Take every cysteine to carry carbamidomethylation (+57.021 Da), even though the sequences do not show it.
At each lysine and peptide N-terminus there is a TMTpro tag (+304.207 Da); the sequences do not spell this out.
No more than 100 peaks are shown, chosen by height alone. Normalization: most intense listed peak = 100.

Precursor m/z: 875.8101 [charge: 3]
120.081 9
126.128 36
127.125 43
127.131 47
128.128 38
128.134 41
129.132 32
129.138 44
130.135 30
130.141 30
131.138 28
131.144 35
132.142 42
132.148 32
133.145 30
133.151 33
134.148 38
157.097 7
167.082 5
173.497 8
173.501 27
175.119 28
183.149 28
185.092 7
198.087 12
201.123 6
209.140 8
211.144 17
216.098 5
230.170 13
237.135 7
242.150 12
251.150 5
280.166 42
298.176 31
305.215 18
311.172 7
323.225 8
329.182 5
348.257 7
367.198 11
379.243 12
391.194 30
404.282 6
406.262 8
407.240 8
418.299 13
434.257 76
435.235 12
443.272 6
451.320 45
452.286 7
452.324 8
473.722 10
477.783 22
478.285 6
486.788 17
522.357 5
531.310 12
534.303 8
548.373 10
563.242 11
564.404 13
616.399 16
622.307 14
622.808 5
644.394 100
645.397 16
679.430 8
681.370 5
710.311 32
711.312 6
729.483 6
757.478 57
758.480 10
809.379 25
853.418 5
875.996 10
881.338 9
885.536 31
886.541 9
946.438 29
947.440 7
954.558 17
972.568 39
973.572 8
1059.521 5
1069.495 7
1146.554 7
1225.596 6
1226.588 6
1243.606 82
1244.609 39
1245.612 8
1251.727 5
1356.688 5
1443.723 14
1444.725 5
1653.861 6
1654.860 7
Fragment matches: 175.119 -> y1 +R | 391.194 -> y3 +TD | 563.242 -> y5 +GD | 710.311 -> y6 +F | 809.379 -> y7 +V | 946.438 -> y8 +H | 473.722 -> y8(2+) | 1059.521 -> y9 +L | 1146.554 -> y10 +S | 1243.606 -> y11 +P | 622.307 -> y11(2+) | 1356.688 -> y12 +L | 1443.723 -> y13 +S | 1653.861 -> y15 +PI | 434.257 -> b1 +E | 531.310 -> b2 +P | 644.394 -> b3 +I | 757.478 -> b4 +L | 885.536 -> b5 +Q | 972.568 -> b6 +S | 1225.596 -> y11-H2O | 1226.588 -> y11-NH3 | 954.558 -> b6-H2O | 1251.727 -> b9-H2O | 406.262 -> a1 | 616.399 -> a3 | 729.483 -> a4 | 157.097 -> internal-SP-CO | 167.082 -> internal-SP-H2O | 183.149 -> internal-PI-CO | 185.092 -> internal-SP | 198.087 -> internal-QS-H2O | 201.123 -> internal-IS | 209.140 -> internal-HV-CO | 211.144 -> internal-PI | 216.098 -> internal-QS | 237.135 -> internal-HV | 242.150 -> internal-LQ | 251.150 -> internal-LH | 280.166 -> internal-SPI-H2O | 298.176 -> internal-SPI | 311.172 -> internal-LQS-H2O | 329.182 -> internal-LQS | 435.235 -> internal-PSLH | 452.286 -> internal-PILQ | 534.303 -> internal-PSLHV | 681.370 -> internal-PSLHVF | 120.081 -> immonium F | 305.215 -> whole tag | 126.128 -> reporter | 127.125 -> reporter | 127.131 -> reporter | 128.128 -> reporter | 128.134 -> reporter | 129.132 -> reporter | 129.138 -> reporter | 130.135 -> reporter | 130.141 -> reporter | 131.138 -> reporter | 131.144 -> reporter | 132.142 -> reporter | 132.148 -> reporter | 133.145 -> reporter | 133.151 -> reporter | 134.148 -> reporter | 622.808 -> y11(2+) iso1 | 645.397 -> b3 iso1 | 711.312 -> y6 iso1 | 758.480 -> b4 iso1 | 886.541 -> b5 iso1 | 947.440 -> y8 iso1 | 973.572 -> b6 iso1 | 1244.609 -> y11 iso1 | 1245.612 -> y11 iso2 | 1444.725 -> y13 iso1 | 1654.860 -> y15 iso1
Ranked matches:
1. EPILQSPISLPSLHVFGDTDR [near certain]
Mods: only the fixed ones
Formula: C112[13C]7H190N28[15N]2O36
Monoisotopic mass: 2624.4135 Da
Precursor mass error: -1.9 ppm
Matched intensity: 85%
Bonds covered: 17 of 20
Protein match: Esterase OVCA2 (Ovca2, A6HGP6)
Position in protein: 160-180
Taxon: Rattus norvegicus
Observed mass: 2624.408 Da
Order not shown by the fragments: P7-I8, G17-D18, T19-D20

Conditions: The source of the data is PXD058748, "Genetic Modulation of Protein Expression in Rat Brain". This sample is of Rattus norvegicus origin. Experimental condition: material: whole brain. Peptides were generated by digestion with trypsin. Instrument = Orbitrap Fusion; fragmentation = HCD.